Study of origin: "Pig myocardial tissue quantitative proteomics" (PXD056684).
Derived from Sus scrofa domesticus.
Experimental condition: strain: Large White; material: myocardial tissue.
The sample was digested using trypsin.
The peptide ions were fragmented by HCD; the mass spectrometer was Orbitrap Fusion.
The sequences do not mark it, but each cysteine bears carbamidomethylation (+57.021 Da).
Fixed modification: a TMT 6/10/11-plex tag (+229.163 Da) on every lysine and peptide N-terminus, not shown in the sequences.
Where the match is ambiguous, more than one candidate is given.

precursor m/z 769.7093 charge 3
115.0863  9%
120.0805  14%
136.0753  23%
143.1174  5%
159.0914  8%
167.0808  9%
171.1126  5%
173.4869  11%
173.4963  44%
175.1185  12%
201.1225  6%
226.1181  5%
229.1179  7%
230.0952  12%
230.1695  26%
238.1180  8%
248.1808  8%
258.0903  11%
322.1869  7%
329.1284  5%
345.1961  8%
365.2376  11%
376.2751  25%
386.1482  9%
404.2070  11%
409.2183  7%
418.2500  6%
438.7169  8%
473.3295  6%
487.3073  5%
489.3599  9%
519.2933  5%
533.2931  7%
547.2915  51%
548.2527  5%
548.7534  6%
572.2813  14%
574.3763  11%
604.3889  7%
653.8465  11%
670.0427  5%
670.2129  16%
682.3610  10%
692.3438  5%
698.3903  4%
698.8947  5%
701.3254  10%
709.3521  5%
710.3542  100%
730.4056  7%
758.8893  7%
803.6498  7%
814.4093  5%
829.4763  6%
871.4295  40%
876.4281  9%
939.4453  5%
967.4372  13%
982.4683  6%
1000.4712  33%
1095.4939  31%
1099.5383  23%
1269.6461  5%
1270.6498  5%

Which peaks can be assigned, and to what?
175.1185  y1 +R
322.1869  y2 +F
409.2183  y3 +S
572.2813  y4 +Y
701.3254  y5 +E
814.4093  y6 +L
871.4295  y7 +G
1000.4712  y8 +E
1099.5383  y9 +V
1269.6461  y11 +GL
418.2500  b2 +ST
547.2915  b3 +E
710.3542  b4 +Y
967.4372  b6 +PC
1095.4939  b8 +AG
982.4683  y8-H2O
692.3438  b4-H2O
519.2933  a3
682.3610  a4
939.4453  a6
143.1174  internal-GL-CO
171.1126  internal-GL
201.1225  internal-VE-CO
229.1179  internal-VE
230.0952  internal-PC-CO
258.0903  internal-PC
329.1284  internal-PCA
386.1482  internal-PCAG
120.0805  imm. F
136.0753  imm. Y
230.1695  cleaved tag
1270.6498  y11 13C

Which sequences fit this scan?
STEYPCAGLVEGLEYSFR
Estimated probability: 0.99

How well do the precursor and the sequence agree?
Error -1.4 ppm vs. calculated m/z 769.7103.